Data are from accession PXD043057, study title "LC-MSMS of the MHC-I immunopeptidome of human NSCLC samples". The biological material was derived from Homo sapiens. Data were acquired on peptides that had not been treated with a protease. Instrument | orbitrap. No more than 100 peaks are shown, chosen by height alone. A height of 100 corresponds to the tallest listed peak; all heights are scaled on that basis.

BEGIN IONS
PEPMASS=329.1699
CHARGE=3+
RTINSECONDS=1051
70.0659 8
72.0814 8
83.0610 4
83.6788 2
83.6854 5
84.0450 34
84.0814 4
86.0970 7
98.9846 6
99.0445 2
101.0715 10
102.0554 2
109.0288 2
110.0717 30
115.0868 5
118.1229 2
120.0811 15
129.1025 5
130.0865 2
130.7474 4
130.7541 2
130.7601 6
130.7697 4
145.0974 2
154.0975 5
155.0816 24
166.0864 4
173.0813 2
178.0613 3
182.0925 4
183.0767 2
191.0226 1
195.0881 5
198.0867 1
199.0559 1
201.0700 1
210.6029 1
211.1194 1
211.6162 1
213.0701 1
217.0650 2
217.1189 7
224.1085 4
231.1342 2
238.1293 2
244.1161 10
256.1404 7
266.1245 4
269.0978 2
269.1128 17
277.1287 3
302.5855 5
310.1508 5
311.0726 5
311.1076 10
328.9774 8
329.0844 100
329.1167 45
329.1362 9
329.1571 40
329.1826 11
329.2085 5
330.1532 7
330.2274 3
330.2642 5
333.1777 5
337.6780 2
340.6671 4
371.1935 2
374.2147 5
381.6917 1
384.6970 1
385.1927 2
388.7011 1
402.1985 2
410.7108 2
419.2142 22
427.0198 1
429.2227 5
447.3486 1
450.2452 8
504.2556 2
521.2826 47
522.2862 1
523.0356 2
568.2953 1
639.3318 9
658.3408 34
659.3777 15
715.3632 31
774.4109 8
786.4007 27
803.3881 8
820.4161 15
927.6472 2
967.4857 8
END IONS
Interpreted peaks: 166.0864 = y1 | 450.2452 = y3 | 521.2826 = y4 | 658.3408 = y5 | 715.3632 = y6 | 786.4007 = y7 | 429.2227 = y8^2 | 820.4161 = b8 | 410.7108 = b8^2 | 504.2556 = y4-17 | 385.1927 = y7-17^2 | 182.0925 = b2-18 | 183.0767 = b2-17 | 310.1508 = b4-18 | 224.1085 = b5-18^2 | 337.6780 = b7-18^2 | 803.3881 = b8-17 | 402.1985 = b8-17^2 | 101.0715 = a1 | 195.0881 = int. GH | 266.1245 = int. AGH | 84.0450 = imm Q-17 | 110.0717 = imm H | 120.0811 = imm F | 522.2862 = y4 isotope
Shortlist:
1. QAAGHARQF, very strong
PTMs: none
Molecular formula: C42H64N16O12
Calculated monoisotopic mass: 984.4890 Da
Precursor error: -1.1 ppm
Cleavages seen: 7 of 8
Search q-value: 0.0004
Measured neutral mass: 984.488 Da